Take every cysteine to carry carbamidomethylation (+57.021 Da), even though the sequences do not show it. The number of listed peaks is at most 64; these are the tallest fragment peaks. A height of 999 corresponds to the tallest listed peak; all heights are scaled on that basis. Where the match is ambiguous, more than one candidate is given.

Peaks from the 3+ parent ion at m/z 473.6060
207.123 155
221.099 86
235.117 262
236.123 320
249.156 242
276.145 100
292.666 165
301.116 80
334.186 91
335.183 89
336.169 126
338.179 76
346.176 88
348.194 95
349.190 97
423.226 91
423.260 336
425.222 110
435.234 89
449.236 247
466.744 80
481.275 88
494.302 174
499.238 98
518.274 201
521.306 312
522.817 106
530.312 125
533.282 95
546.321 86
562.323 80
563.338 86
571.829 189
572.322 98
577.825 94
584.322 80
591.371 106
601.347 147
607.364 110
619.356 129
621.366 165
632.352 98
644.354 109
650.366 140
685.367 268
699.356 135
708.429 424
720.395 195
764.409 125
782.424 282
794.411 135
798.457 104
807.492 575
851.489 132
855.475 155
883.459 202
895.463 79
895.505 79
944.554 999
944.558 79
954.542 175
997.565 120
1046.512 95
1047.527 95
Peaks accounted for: 423.260 [y3+ +YLK]; 494.302 [y4+ +A]; 708.429 [y6+ +TL]; 807.492 [y7+ +V]; 944.558 [y8+ +H]; 521.306 [y9++ +P]; 571.829 [y10++ +T]; 644.354 [y11-H2O++]; 794.411 [b7-H2O+]; 249.156 [a2+]; 334.186 [internal-PHV]; 336.169 [internal-TPH]; 348.194 [internal-LAY]; 435.234 [internal-TPHV]; 449.236 [internal-TLAY]; 619.356 [internal-PHVTLA]
Suggested sequence: LYTPHVTLAYLK
Estimated probability: 99%
Mass error: -0.5 ppm | Intensity explained: 32% | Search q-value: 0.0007 | Protein: RNA 2',3'-cyclic phosphodiesterase (CCNA_03776, A0A0H3CE05) | Location: 117-128 | Species: Caulobacter vibrioides | Precursor neutral mass: 1417.796 Da | Residues the ladder does not order: L1-Y2, T7-L8, Y10-K12

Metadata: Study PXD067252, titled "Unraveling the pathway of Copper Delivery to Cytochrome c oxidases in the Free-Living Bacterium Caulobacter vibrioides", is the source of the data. The biological material was derived from Caulobacter vibrioides NA1000. Sample details: strain: NA1000; material: whole cells. Digest: trypsin. Data were collected on timsTOF Pro.